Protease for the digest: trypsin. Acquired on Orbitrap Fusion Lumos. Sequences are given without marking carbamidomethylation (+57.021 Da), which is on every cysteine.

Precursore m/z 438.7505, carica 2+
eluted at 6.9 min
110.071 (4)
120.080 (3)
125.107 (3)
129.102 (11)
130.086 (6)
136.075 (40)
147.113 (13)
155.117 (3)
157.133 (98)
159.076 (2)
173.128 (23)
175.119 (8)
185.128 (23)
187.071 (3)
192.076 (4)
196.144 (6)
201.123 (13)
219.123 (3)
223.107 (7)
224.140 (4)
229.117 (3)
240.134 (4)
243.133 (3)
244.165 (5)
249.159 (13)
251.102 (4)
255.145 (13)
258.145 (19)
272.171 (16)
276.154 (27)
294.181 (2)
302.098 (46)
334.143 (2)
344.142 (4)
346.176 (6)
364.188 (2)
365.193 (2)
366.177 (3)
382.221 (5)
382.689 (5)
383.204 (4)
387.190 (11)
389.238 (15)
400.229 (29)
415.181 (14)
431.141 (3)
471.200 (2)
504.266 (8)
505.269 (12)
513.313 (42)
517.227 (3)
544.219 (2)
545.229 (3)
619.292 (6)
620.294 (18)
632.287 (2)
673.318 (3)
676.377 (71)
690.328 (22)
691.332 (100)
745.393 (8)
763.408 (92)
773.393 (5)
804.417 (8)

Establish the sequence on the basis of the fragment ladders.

A precursor at m/z 438.7505 with charge 2+ means a neutral mass of 875.486 Da.

Starting from water plus a proton (19.018), the y series reads from the C-terminus:
y1 175.119: +156.101 = R
y2 272.171: +97.052 = P
y3 400.229: +128.058 = Q
y4 513.313: +113.084 = L/I
y5 676.377: +163.064 = Y
y6 763.408: +87.031 = S
The gap from the last y ion to the whole peptide (MH+) is 113.09, which corresponds to L/I

b series read N-terminus first; origin at a proton (1.007):
b2 201.123: +200.116 = a gap that could be L/I + S, or T + V
b3 364.188: +163.065 = Y

The spectrum is assigned to LSYIQPR, calculated mass 875.487 Da. The steps do not tell L from I, so the letters chosen there are not shown by the ladders.

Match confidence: 99%
Peak labels:
763.408 → y6
676.377 → y5
513.313 → y4
136.075 → Imm-Y
400.229 → y3
173.128 → a2
272.171 → y2
255.145 → y2-NH3
201.123 → b2
745.393 → y6-H2O
175.119 → y1
346.176 → b3-H2O
382.221 → y3-H2O
383.204 → y3-NH3
364.188 → b3